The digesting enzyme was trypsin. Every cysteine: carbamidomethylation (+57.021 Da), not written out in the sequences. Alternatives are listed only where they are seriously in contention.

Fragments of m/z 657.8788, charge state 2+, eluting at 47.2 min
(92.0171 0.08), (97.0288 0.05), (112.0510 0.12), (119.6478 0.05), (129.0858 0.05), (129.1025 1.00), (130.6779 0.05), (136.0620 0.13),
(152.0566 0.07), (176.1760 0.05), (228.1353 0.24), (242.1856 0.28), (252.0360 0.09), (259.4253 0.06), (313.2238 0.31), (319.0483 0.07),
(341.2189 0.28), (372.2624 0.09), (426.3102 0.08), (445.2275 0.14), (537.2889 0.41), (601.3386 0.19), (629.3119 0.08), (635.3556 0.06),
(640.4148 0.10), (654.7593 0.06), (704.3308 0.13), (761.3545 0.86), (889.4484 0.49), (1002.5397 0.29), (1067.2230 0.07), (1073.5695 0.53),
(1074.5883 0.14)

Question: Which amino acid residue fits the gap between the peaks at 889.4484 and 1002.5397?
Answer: The two peaks differ by 113.0913; this matches leucine or isoleucine (L/I), residue mass 113.0841.

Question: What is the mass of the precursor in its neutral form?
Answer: The expression (m/z − 1.00728) × 2 evaluates to 1313.743 Da.

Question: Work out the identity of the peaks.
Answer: 704.3308 is y6; 761.3545 is y7; 889.4484 is y8; 445.2275 is y8^2; 1002.5397 is y9; 1073.5695 is y10; 537.2889 is y10^2; 601.3386 is y11^2; 242.1856 is b2; 313.2238 is b3; 426.3102 is b4

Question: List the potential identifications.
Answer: IKAIKGNAEQSR, probability 99%

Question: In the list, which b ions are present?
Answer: b2, b3 and b4.

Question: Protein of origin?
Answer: Amino acid ABC transporter substrate-binding protein (CV021_14595, A0A0D1K088), residues 202 to 213; it is shared, with other genes numbering 5.